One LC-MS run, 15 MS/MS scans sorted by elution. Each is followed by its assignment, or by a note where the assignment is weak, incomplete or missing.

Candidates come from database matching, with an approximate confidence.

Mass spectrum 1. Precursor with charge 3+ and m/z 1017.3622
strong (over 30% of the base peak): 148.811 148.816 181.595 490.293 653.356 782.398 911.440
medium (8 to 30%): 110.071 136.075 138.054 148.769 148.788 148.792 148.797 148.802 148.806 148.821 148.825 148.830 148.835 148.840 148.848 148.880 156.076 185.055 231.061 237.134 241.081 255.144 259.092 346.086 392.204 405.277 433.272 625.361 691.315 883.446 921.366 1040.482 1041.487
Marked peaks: 110.071: imm. H, 136.075: imm. Y, 156.076: y1, 237.134: y2-H2O, 255.144: y2, 346.086: int(DDD), 392.204: y3, 405.277: a1, 433.272: b1, 490.293: b2, 625.361: a3, 653.356: b3, 691.315: y6-H3PO4, 782.398: b4, 883.446: a5, 911.440: b5, 921.366: y8-H3PO4, 1040.482: b6, 1041.487: b6 13C
Possible identities: {"[TMTpro]-QGYEEEEDDDDDDGDDDS[Phospho]TEHVH": 0.60, "[TMTpro]-QGYEEEEDDDDDDGDDDST[Phospho]EHVH": 0.40}
Positional isomers that this scan does not fully resolve.
Organism: Mus musculus

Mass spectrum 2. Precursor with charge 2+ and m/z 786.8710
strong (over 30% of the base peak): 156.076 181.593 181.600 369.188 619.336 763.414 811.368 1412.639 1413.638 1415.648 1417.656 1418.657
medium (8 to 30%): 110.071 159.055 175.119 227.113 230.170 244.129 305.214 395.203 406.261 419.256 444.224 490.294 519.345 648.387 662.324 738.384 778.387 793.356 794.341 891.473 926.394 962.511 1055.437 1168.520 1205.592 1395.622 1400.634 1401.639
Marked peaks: 110.071: imm. H, 156.076: y1, 227.113: y2, 305.214: whole tag, 395.203: y4, 419.256: b1, 490.294: b2, 619.336: b3, 662.324: y7-H3PO4, 1400.634: b11-NH3, 1401.639: b11-NH3 13C, 1417.656: b11, 1418.657: b11 13C
Possible identities: {"[TMTpro]-NAEPPSPT[Phospho]PAAH": 0.50, "[TMTpro]-NAEPPS[Phospho]PTPAAH": 0.50}
Positional isomers that this scan does not fully resolve.
Organism: Mus musculus

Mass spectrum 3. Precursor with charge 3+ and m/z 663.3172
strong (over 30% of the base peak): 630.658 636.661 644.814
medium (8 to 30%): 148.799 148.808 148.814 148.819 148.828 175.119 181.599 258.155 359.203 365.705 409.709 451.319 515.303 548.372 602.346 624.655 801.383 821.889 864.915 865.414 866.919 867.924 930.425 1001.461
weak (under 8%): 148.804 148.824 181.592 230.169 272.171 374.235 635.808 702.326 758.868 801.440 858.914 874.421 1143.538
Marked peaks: 175.119: y1, 258.155: y4(2+), 272.171: y2, 359.203: y3, 409.709: y7(2+), 515.303: y4, 602.346: b3-H3PO4, 630.658: precursor-H3PO4(3+), 635.808: y13-H2O(2+), 644.814: y13(2+), 702.326: y14(2+), 758.868: y15(2+), 801.383: y7-NH3, 801.440: b6-H3PO4, 930.425: y8-NH3, 1001.461: y9-NH3, 1143.538: y11-NH3
Possible identities: {"[TMTpro]-S[Phospho]LDGAAAAESTDRSPR": 0.99}
Calculated monoisotopic mass: 1986.9333 Da
Cleavages seen: 8 of 15
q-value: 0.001
Organism: Mus musculus

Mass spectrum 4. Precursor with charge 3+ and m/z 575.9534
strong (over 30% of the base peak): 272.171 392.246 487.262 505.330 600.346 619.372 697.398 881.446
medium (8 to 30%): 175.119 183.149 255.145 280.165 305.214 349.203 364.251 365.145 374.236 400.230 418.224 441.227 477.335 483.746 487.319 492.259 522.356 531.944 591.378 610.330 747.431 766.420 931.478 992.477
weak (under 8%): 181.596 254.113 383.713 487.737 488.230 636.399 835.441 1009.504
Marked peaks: 175.119: y1, 305.214: whole tag, 392.246: a1, 487.737: y9-NH3(2+)
Possible identities: {"[TMTpro]-N[Deamidated]PSMEPSASTPFR": 0.30}

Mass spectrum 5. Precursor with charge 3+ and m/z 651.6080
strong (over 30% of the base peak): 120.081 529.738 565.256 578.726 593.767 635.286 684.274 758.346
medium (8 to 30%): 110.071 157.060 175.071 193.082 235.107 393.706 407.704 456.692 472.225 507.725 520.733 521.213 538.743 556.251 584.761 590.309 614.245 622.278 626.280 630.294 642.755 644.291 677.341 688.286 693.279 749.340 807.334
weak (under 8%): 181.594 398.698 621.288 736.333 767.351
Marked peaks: 110.071: imm. H, 120.081: imm. F, 175.071: y2-H2O, 193.082: y2, 235.107: int(FS), 407.704: b5-H3PO4(2+), 456.692: b5(2+), 472.225: b6-H3PO4(2+), 521.213: b6(2+), 529.738: b7-H3PO4(2+), 565.256: b8-H3PO4(2+), 578.726: b7(2+), 590.309: b3-H3PO4, 593.767: b9-H3PO4(2+), 614.245: b8(2+), 642.755: b9(2+), 644.291: b10-H3PO4(2+), 677.341: b4-H3PO4, 684.274: b10-H2O(2+), 688.286: b3, 693.279: b10(2+), 758.346: b12-H3PO4(2+), 807.334: b12(2+)
Possible identities: {"[TMTpro]-T[Phospho]SDSHEDAGTLDFSS": 0.60, "[TMTpro]-TS[Phospho]DSHEDAGTLDFSS": 0.35}
Positional isomers that this scan does not fully resolve.
Organism: Mus musculus

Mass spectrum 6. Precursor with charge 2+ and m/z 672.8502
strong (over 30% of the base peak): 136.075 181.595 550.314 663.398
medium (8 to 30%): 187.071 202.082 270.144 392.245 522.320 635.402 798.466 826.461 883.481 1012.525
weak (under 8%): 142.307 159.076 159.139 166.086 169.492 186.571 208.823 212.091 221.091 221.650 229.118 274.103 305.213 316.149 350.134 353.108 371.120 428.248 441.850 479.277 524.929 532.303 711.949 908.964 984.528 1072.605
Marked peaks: 159.076: int(SA), 305.213: whole tag, 392.245: b1, 428.248: y8-H3PO4(2+), 479.277: b2, 522.320: a3, 532.303: b3-H2O, 550.314: b3, 635.402: a4, 663.398: b4, 1072.605: b8-H3PO4
Possible identities: {"[TMTpro]-SSALSS[Phospho]PRR": 0.80, "[TMTpro]-SSALS[Phospho]SPRR": 0.15}
Positional isomers that this scan does not fully resolve.
Organism: Mus musculus

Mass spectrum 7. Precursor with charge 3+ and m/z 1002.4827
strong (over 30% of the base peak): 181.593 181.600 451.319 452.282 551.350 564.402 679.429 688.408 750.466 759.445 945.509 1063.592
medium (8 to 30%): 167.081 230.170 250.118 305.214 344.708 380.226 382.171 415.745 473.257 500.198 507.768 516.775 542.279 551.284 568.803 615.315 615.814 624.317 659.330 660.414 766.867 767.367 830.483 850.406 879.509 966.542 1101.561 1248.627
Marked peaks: 305.214: whole tag, 344.708: b3(2+), 380.226: b4(2+), 415.745: b5(2+), 451.319: y1, 452.282: b1, 473.257: b6(2+), 500.198: int(PSEAD), 507.768: b7-H2O(2+), 516.775: b7(2+), 551.284: b8-H3PO4(2+), 551.350: b2, 564.402: y2, 615.315: b9-H3PO4(2+), 615.814: b9-H3PO4(2+) 13C, 660.414: a3, 679.429: y3, 688.408: b3, 750.466: y4, 759.445: b4, 766.867: b12-H3PO4(2+), 767.367: b12-H3PO4(2+) 13C, 830.483: b5, 879.509: y5, 945.509: b6, 966.542: y6, 1063.592: y7, 1101.561: b8-H3PO4
Possible identities: {"[TMTpro]-FVHAADSS[Phospho]QSESPSQPSEADIK[TMTpro]": 0.40, "[TMTpro]-FVHAADS[Phospho]SQSESPSQPSEADIK[TMTpro]": 0.30, "[TMTpro]-FVHAADSSQSES[Phospho]PSQPSEADIK[TMTpro]": 0.20}
Positional isomers that this scan does not fully resolve.
Organism: Mus musculus

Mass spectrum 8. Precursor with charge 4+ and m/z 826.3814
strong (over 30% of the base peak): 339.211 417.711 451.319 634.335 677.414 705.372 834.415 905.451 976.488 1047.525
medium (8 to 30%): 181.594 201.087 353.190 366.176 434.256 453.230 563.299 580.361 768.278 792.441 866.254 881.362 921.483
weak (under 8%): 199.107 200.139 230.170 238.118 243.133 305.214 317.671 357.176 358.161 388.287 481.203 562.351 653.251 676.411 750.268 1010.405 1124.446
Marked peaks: 201.087: int(EA), 243.133: int(LE), 305.214: whole tag, 339.211: y3(2+), 357.176: int(LEN), 358.161: int(DLE), 434.256: b1, 451.319: y1, 562.351: y2-H2O, 563.299: b2, 580.361: y2, 634.335: b3, 677.414: y3, 705.372: b4, 792.441: y4, 834.415: b5, 905.451: b6, 921.483: y5, 976.488: b7, 1047.525: b8
Possible identities: {"[TMTpro]-EEAAEAAAPAS[Phospho]QN[Deamidated]GDDLENLEDPEK[TMTpro]": 0.70, "[TMTpro]-EEAAEAAAPAS[Phospho]QNGDDLEN[Deamidated]LEDPEK[TMTpro]": 0.15}
Organism: Mus musculus

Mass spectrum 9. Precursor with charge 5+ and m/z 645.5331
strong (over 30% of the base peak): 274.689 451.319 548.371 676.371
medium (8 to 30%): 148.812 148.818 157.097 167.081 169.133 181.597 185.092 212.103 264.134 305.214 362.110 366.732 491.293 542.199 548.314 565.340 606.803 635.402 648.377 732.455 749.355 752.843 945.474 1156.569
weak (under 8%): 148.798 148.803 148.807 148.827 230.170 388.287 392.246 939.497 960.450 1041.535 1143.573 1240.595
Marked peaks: 157.097: int(PS-CO), 167.081: int(PS-H2O), 185.092: int(PS), 212.103: int(PN), 274.689: y2(2+), 305.214: whole tag, 362.110: int(PPS[Phospho]), 366.732: y4(2+), 451.319: y1, 491.293: b1, 548.314: b2, 548.371: y2, 635.402: y3, 648.377: a3, 676.371: b3, 732.455: y4, 939.497: b6-H3PO4, 1041.535: b17-H3PO4(2+)
Possible identities: {"[TMTpro]-WGQPPS[Phospho]PTPVPRPPDADPNTPSPK[TMTpro]": 0.70, "[TMTpro]-WGQPPSPT[Phospho]PVPRPPDADPNTPSPK[TMTpro]": 0.20}
Positional isomers that this scan does not fully resolve.
Organism: Mus musculus

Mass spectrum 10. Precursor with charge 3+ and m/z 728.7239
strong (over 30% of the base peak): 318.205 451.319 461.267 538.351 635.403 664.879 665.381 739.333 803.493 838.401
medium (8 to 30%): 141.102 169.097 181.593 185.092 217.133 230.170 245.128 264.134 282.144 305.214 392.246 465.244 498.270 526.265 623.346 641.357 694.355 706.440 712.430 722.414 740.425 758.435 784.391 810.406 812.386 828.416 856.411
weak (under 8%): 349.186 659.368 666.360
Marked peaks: 141.102: int(PA-CO), 169.097: int(PA), 185.092: int(PS), 217.133: int(PF-CO), 245.128: int(PF), 264.134: int(PPS-H2O), 282.144: int(PPS), 305.214: whole tag, 318.205: y3(2+), 392.246: b1, 451.319: y1, 461.267: b2-H3PO4, 526.265: int(PPSPF), 538.351: y2, 635.403: y3, 659.368: b4-H3PO4, 664.879: y10(2+), 706.440: y4, 739.333: b4-H2O, 758.435: b5-H3PO4, 803.493: y5, 828.416: a5, 838.401: b5-H2O, 856.411: b5
Possible identities: {"[TMTpro]-SS[Phospho]PTVPPSPFPAPSK[TMTpro]": 0.99}
Calculated monoisotopic mass: 2183.1525 Da
Cleavages seen: 7 of 14
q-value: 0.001
Organism: Mus musculus

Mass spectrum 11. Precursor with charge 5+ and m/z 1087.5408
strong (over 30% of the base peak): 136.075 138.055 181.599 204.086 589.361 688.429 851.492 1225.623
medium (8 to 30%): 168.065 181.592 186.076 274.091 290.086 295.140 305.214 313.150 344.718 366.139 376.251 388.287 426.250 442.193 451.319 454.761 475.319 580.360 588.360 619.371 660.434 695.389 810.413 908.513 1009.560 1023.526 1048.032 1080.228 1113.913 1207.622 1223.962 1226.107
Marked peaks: 136.075: imm. Y, 295.140: int(PSQ-H2O), 305.214: whole tag, 313.150: int(PSQ), 376.251: b1, 442.193: int(EPSQ), 451.319: y1, 475.319: b2, 580.360: y2, 589.361: b3, 619.371: int(GEK[TMTpro]), 660.434: a4, 688.429: b4, 695.389: y3, 810.413: y4, 851.492: b5, 908.513: b6, 1009.560: b7, 1048.032: y13-H3PO4(2+), 1207.622: b9-H2O
Possible identities: {"[TMTpro]-AVNVYGTSEPSQESELTAVGEK[TMTpro]PEEPK[TMTpro]DEVEVS[Phospho]DDDEK[TMTpro] picked at isotope +1": 0.75, "[TMTpro]-AVNVYGTSEPSQES[Phospho]ELTAVGEK[TMTpro]PEEPK[TMTpro]DEVEVSDDDEK[TMTpro] picked at isotope +1": 0.05}
Positional isomers that this scan does not fully resolve.

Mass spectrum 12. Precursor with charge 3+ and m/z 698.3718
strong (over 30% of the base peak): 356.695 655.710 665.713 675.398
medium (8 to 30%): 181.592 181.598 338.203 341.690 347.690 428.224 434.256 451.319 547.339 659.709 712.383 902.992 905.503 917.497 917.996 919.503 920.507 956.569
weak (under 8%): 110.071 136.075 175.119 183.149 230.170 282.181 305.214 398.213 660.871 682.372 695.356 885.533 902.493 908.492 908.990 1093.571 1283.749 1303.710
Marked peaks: 175.119: y1, 282.181: int(PLA), 305.214: whole tag, 356.695: y6-H3PO4(2+), 428.224: y4-H3PO4, 434.256: b1, 547.339: b2, 660.871: y12-H3PO4(2+), 665.713: precursor-H3PO4(3+), 675.398: b3, 712.383: y6-H3PO4, 885.533: b5, 956.569: b6, 1283.749: b9
Possible identities: {"[TMTpro]-ELQPLAIVDQRPSS[Phospho]R": 0.50, "[TMTpro]-ELQPLAIVDQRPS[Phospho]SR": 0.50}
Positional isomers that this scan does not fully resolve.
Organism: Mus musculus

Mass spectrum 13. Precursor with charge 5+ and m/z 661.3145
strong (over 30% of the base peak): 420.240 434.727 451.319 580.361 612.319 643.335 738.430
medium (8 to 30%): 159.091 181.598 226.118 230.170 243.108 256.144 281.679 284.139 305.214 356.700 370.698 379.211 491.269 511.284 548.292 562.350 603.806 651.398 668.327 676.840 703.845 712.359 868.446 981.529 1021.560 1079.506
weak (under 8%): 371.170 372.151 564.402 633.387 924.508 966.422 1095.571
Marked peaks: 159.091: imm. W, 226.118: int(PQ), 243.108: int(NQ), 256.144: int(PW-CO), 281.679: y2-H2O(2+), 284.139: int(PW), 305.214: whole tag, 371.170: int(PWS), 372.151: int(NQE), 420.240: b1, 451.319: y1, 511.284: y6(2+), 562.350: y2-H2O, 580.361: y2, 633.387: y3-H2O, 643.335: b4-H3PO4, 651.398: y3, 738.430: y4, 868.446: b6-H3PO4, 924.508: y5, 966.422: b6, 981.529: b7-H3PO4, 1021.560: y6, 1079.506: b7, 1095.571: b8-H3PO4
Possible identities: {"[TMTpro]-DPGS[Phospho]PQLNQEAMADGVEGTPWSAEK[TMTpro]": 0.90}
Calculated monoisotopic mass: 3301.5459 Da
Cleavages seen: 9 of 24
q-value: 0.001
Organism: Mus musculus

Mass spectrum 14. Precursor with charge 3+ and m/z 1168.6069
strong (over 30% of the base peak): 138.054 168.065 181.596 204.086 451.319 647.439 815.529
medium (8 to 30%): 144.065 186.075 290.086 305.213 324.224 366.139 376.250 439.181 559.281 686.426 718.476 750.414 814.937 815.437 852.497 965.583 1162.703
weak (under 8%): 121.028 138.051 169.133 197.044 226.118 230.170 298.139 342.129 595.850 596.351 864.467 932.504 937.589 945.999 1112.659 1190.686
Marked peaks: 226.118: int(PGA), 298.139: int(PAE), 305.213: whole tag, 324.224: y3(2+), 342.129: int(PDE), 439.181: int(PPDE), 451.319: y1, 595.850: b10-H3PO4(2+), 596.351: b10-H3PO4(2+) 13C, 647.439: y3, 686.426: b4, 718.476: y4, 750.414: b13-H3PO4(2+), 814.937: b14-H3PO4(2+), 815.437: b14-H3PO4(2+) 13C, 815.529: y5, 852.497: b6-H3PO4, 864.467: b15-H3PO4(2+), 945.999: b16-H3PO4(2+), 965.583: b7-H3PO4, 1112.659: y8, 1190.686: b10-H3PO4
Possible identities: {"[TMTpro]-GPARPS[Phospho]LPGAPPDEVYLSDSPAEPAPVK[TMTpro] picked at isotope +1": 0.90}
Calculated monoisotopic mass: 3501.8042 Da
Cleavages seen: 6 of 27
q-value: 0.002
Organism: Mus musculus

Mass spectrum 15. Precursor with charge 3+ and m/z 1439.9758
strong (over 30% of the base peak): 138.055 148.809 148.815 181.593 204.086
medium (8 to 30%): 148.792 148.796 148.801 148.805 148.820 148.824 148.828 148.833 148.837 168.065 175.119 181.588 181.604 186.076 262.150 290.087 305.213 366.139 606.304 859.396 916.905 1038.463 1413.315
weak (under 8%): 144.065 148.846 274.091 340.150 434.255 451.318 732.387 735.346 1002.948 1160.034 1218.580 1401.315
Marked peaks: 175.119: y1, 262.150: y2, 305.213: whole tag, 434.255: b1, 606.304: b3, 732.387: y6, 735.346: b4, 859.396: b13(2+), 916.905: b14(2+), 1002.948: b16(2+), 1038.463: b17(2+), 1218.580: y10
Possible identities: {"[TMTpro]-EGDELGEGERPEDDTAAIELSS[Phospho]DEAVEVEEVIEESR picked at isotope +1": 0.45, "[TMTpro]-EGDELGEGERPEDDTAAIELS[Phospho]SDEAVEVEEVIEESR picked at isotope +1": 0.40}
Positional isomers that this scan does not fully resolve.
Organism: Mus musculus

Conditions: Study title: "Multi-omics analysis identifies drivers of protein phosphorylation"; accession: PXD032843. The biological source of the sample is Mus musculus. Sample details: strain: Collaborative Cross strains (mixed in multiplex); material: heart; treatment: fasted 6 hours; extract: Fe-NTA phosphopeptide enrichment; multiplexed samples: male and female mice of 58 Collaborative Cross strains plus pooled reference. The digestion used trypsin. Fragmentation method: HCD.